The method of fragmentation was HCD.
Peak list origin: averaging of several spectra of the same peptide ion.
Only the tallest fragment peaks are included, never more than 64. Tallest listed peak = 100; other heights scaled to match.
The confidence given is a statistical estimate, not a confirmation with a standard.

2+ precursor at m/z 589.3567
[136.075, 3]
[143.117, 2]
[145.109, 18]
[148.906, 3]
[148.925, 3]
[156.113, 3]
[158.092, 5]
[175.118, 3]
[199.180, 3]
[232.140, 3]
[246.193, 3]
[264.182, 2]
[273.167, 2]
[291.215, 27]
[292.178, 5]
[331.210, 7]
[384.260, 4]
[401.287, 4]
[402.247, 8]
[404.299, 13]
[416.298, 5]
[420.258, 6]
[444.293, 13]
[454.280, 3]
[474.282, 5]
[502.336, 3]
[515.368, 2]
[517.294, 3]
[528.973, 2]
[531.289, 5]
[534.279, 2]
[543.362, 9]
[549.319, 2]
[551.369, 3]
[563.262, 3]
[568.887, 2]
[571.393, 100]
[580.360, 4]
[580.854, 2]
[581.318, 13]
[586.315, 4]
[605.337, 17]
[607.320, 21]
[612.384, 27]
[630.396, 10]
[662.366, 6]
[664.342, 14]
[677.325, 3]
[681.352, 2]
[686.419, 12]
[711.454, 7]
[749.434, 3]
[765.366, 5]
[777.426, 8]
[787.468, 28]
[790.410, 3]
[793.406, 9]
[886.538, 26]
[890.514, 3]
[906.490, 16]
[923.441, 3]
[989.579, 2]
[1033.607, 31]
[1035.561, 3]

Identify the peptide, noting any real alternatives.
1. [iTRAQ4plex]-FVTDGILIR - 99%

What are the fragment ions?
intact tag	145.109
y1-17	158.092
y1	175.118
a1	264.182
b1	292.178
y3-17	384.260
y3	401.287
b3-18	474.282
y5	571.393
b4	607.320
b5	664.342
y6	686.419
a6	749.434
b6	777.426
y7	787.468
y8	886.538
b7	890.514

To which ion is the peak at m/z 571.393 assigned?
That peak, m/z 571.393, is y5: the last 5 residues (GILIR), charge 1+.

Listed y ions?
y1, y3, y5, y6, y7 and y8.

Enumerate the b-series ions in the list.
b1, b4, b5, b6 and b7.